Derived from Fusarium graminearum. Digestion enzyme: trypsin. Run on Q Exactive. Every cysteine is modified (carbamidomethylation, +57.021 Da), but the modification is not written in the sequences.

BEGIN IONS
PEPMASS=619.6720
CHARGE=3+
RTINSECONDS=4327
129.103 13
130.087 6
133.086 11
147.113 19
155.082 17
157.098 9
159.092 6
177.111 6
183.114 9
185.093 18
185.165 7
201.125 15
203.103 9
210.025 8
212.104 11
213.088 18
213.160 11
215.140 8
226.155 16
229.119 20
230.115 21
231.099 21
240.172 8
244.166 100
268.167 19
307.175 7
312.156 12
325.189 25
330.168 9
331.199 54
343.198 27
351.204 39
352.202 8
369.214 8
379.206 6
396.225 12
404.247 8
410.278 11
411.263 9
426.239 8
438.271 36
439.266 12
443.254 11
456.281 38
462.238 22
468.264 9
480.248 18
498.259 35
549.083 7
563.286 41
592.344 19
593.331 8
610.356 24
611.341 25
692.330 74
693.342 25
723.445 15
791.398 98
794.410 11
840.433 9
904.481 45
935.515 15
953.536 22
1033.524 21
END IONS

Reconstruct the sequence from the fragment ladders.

The 3+ precursor ion, m/z 619.6720, has neutral mass 1855.994 Da.

From a start of water plus a proton (19.018), the y ions read from the C-terminal end:
y1 147.113: +128.095 = K
y2 244.166: +97.053 = P
y3 331.199: +87.033 = S
y4 462.238: +131.039 = M
y5 563.286: +101.048 = T
y6 692.330: +129.044 = E
y7 791.398: +99.068 = V
y8 904.481: +113.083 = L/I
y9 1033.524: +129.043 = E
From the last y ion to the whole peptide (MH+): 823.48 = a gap that this step does not resolve

b series, read from the N-terminus, starting from a proton (1.007):
b2 230.115: +229.108 = a gap, perhaps Q + T
b3 343.198: +113.083 = L/I
b4 456.281: +113.083 = L/I
b6 610.356: +154.075 = a gap, perhaps G + P
b7 723.445: +113.089 = L/I
b9 953.536: +230.091 = a gap, perhaps E + T, or M + V

From b 723.445, y 1033.524 and the neutral mass: 101.04 = T

Result: [229.108 Da]LL[154.075 Da]LTELVETMSPK, incomplete where a mass is shown. Leu and Ile weigh the same, so both are written L.

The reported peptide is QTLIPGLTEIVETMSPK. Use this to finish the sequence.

229.108 = QT (calculated 229.106)
154.075 = PG (calculated 154.074)
Calculated mass 1855.997 Da; observed 1855.994 Da.

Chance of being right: 0.99
Assigned peaks: {"129.103": "y1-H2O+", "130.087": "y1-NH3+", "147.113": "y1+", "155.082": "internal PG", "157.098": "y3-H2O++", "185.093": "internal SP", "185.165": "internal IV-CO", "201.125": "internal VE-CO", "203.103": "internal TE-CO", "212.104": "b2-H2O+", "213.088": "b2-NH3+", "213.160": "internal IV", "215.140": "internal TL", "226.155": "y2-H2O+", "229.119": "internal VE", "230.115": "b2+", "231.099": "internal TE", "244.166": "y2+", "268.167": "internal IPG", "312.156": "internal VET-H2O", "325.189": "b3-H2O+", "330.168": "internal VET", "331.199": "y3+", "343.198": "b3+", "369.214": "internal PGLT", "438.271": "b4-H2O+", "443.254": "internal TEIV", "456.281": "b4+", "462.238": "y4+", "498.259": "internal PGLTE", "563.286": "y5+", "592.344": "b6-H2O+", "593.331": "b6-NH3+", "610.356": "b6+", "611.341": "internal PGLTEI", "692.330": "y6+", "723.445": "b7+", "791.398": "y7+", "904.481": "y8+", "935.515": "b9-H2O+", "953.536": "b9+", "1033.524": "y9+"}